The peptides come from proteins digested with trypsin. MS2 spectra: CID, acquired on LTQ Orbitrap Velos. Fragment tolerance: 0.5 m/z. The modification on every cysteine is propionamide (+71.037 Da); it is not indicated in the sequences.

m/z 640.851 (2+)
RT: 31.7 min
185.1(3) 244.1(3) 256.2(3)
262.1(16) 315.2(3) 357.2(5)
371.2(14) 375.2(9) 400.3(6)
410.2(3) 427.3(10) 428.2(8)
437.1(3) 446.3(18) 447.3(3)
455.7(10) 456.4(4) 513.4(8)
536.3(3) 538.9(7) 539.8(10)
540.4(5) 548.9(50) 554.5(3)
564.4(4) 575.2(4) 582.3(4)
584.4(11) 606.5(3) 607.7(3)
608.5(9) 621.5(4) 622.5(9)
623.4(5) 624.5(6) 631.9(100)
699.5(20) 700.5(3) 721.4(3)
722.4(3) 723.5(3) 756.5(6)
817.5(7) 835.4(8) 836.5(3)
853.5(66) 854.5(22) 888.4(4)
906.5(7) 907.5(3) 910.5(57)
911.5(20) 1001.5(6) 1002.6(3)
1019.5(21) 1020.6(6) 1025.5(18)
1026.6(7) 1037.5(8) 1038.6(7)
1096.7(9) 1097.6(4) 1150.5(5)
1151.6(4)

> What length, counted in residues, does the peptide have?
It contains 14 residues.

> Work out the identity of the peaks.
262.1 [y2]; 375.2 [y3]; 446.3 [y4]; 699.5 [y7]; 756.5 [y8]; 853.5 [y9]; 427.3 [y9 2+]; 910.5 [y10]; 455.7 [y10 2+]; 1025.5 [y11]; 513.4 [y11 2+]; 1096.7 [y12]; 548.9 [y12 2+]; 584.4 [y13 2+]; 185.1 [b2]; 256.2 [b3]; 371.2 [b4]; 582.3 [b7]; 835.4 [b10]; 906.5 [b11]; 1019.5 [b12]; 244.1 [y2-H2O]; 357.2 [y3-H2O]; 624.5 [y6-H2O]; 539.8 [y12-H2O 2+]; 410.2 [b5-H2O]; 564.4 [b7-H2O]; 621.5 [b8-H2O]; 817.5 [b10-H2O]; 888.4 [b11-H2O]; 1001.5 [b12-H2O]; 400.3 [a5]; 631.9 [p-H2O 2+]; 447.3 [y4 M+1]; 700.5 [y7 M+1]; 854.5 [y9 M+1]; 907.5 [b11 M+1]; 911.5 [y10 M+1]; 1002.6 [b12-H2O M+1]; 1020.6 [b12 M+1]; 1026.6 [y11 M+1]; 1097.6 [y12 M+1]

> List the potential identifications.
1. IAADGPGGPVAISR (very strong, 99%)

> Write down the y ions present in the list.
y2, y3, y4, y7, y8, y9, y10, y11, y12 and y13.

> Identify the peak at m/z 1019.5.
m/z 1019.5: b12, the first 12 residues (IAADGPGGPVAI), charge 1+.